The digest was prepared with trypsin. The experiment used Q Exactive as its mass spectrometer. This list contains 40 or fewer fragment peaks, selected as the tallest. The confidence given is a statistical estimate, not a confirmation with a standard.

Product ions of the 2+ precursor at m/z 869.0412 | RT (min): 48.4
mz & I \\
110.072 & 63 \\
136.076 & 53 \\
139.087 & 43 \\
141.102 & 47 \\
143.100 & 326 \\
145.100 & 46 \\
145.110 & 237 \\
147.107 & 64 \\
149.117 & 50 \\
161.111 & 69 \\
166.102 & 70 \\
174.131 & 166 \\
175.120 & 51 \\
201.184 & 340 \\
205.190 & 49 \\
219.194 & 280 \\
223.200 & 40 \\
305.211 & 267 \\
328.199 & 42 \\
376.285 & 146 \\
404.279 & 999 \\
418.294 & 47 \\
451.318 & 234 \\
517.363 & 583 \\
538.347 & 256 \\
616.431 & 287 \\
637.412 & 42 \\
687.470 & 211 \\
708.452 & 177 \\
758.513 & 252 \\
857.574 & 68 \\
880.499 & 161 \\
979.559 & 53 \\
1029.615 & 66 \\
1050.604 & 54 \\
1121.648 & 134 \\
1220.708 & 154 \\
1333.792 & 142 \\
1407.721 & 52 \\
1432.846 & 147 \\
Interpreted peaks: y1+ 451.318 | y2+ 538.347 | y3+ 637.412 | y4+ 708.452 | y6+ 880.499 | y7+ 979.559 | y8+ 1050.604 | y9+ 1121.648 | y10+ 1220.708 | y11+ 1333.792 | b1+ 404.279 | b2+ 517.363 | b3+ 616.431 | b4+ 687.470 | b6+ 857.574 | b8+ 1029.615 | a1+ 376.285 | tag ion 305.211
Peptide: (+304.21)-VIVAAVGDAVSK(+304.21) (secure)
PTMs: an iTRAQ 8-plex tag on the N-terminus and an iTRAQ 8-plex tag on K12
Elemental formula: C64[13C]14H137N19[15N]2O22
Calculated monoisotopic mass: 1736.0657 Da
Precursor mass error: +1.2 ppm
Intensity explained: 61%
Cleavages seen: 10 of 11
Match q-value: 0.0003
Source protein: Hemoglobin subunit alpha (Q8JH84)
Location: 63-74
Measured neutral mass: 1736.068 Da
Stretches of unproven order: G7-D8